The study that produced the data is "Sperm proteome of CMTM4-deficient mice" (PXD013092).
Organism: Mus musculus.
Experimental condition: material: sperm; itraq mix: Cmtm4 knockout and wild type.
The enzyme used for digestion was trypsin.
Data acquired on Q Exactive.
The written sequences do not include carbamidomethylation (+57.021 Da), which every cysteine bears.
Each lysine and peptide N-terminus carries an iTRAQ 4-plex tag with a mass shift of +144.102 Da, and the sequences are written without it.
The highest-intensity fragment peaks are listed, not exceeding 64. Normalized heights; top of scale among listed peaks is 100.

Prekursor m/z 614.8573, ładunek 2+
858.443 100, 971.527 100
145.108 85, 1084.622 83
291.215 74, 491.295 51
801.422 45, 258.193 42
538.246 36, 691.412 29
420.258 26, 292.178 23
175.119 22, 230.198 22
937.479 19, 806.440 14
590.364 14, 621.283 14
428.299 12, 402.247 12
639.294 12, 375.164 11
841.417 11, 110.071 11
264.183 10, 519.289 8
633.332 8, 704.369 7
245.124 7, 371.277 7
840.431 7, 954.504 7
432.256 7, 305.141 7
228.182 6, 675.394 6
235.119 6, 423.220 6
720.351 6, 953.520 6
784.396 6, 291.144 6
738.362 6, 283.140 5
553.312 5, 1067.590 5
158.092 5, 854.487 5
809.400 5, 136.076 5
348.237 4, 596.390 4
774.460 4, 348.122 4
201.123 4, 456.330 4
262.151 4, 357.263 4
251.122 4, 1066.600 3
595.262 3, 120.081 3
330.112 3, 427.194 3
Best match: LLGPANSGLSR [almost certain, 99%]
Theoretical neutral mass: 1227.7057 Da
Error: -4.6 ppm
Matched intensity: 50%
Bonds covered: 10 of 10
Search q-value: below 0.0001
Observed mass: 1227.700 Da
Peak annotations: {"y1": 175.119, "y2": 262.151, "y4": 432.256, "y5": 519.289, "y6": 633.332, "y7": 704.369, "y8": 801.422, "y9": 858.443, "y10": 971.527, "b1": 258.193, "b2": 371.277, "b3": 428.299, "b5": 596.390, "b8": 854.487, "y1-NH3": 158.092, "y2-NH3": 245.124, "y8-NH3": 784.396, "y9-H2O": 840.431, "y9-NH3": 841.417, "y10-H2O": 953.520, "y10-NH3": 954.504, "a1": 230.198, "int LS": 201.123, "int PAN": 283.140, "int PANSG": 427.194, "whole tag": 145.108}